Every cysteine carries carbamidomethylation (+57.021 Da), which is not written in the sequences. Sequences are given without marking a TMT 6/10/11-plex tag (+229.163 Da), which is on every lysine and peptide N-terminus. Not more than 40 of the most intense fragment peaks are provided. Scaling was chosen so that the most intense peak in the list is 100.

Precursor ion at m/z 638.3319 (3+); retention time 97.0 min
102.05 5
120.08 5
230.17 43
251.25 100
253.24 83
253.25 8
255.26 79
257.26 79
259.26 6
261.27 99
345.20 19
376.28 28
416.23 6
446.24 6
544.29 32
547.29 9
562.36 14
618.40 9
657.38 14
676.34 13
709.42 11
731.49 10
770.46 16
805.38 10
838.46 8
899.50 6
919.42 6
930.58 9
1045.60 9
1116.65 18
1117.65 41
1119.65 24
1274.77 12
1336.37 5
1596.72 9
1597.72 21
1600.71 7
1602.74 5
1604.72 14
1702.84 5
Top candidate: DTTEENREFWK - very likely
Modified residues: only the fixed ones
Chemical formula: C79[13C]8H131N19[15N]2O27
Precursor error: +0.3 ppm
Share of listed intensity explained: 20%
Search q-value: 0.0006
Stretches of unproven order: none
Interpreted peaks:
- intact tag, 230.17
- y1+, 376.28
- b1+, 345.20
- y2+, 562.36
- b4+, 676.34
- y3+, 709.42
- b5+, 805.38
- b3+, 547.29
- y4+, 838.46
- b6+, 919.42
- b2+, 446.24
- F immonium, 120.08
- E immonium, 102.05

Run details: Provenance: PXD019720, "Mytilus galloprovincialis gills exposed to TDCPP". The sample derives from Mytilus galloprovincialis. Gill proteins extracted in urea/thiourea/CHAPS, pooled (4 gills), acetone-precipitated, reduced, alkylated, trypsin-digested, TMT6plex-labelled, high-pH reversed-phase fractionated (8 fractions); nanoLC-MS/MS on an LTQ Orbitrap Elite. For digestion, trypsin was used. Spectra from LTQ Orbitrap Elite.